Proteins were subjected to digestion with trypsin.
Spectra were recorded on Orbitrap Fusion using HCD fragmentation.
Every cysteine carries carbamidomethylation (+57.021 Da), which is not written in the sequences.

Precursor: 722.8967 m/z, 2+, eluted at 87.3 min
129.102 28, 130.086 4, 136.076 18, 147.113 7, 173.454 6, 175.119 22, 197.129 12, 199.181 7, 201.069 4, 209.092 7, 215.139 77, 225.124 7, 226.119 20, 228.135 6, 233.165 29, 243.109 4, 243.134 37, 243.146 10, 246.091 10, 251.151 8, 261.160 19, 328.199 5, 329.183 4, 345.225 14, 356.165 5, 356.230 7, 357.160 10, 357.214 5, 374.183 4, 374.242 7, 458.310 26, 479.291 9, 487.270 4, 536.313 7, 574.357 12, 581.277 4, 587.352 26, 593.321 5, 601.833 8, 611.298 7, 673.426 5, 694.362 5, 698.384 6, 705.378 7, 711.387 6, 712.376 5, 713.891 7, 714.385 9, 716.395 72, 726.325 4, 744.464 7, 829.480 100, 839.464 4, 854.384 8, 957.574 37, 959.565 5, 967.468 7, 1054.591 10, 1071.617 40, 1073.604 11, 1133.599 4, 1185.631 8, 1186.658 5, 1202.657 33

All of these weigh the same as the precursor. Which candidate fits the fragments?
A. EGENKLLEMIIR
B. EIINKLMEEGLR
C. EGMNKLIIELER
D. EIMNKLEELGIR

D, sequence EIMNKLEELGIR.

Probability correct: 0.99
Matched peaks: {"175.119": "y1", "215.139": "a2", "225.124": "b2-H2O", "243.134": "b2", "243.146": "int. NK", "246.091": "int. MN", "328.199": "y3-NH3", "345.225": "y3", "356.165": "b3-H2O", "356.230": "int. NKL", "458.310": "y4", "479.291": "y8^2", "487.270": "int. IMNK", "536.313": "y9^2", "587.352": "y5", "593.321": "y10-NH3^2", "601.833": "y10^2", "698.384": "y6-H2O", "711.387": "b6-H2O", "712.376": "b6-NH3", "713.891": "parent-H2O^2", "714.385": "parent-NH3^2", "716.395": "y6", "829.480": "y7", "957.574": "y8", "1054.591": "y9-NH3", "1071.617": "y9", "1185.631": "y10-NH3", "1202.657": "y10"}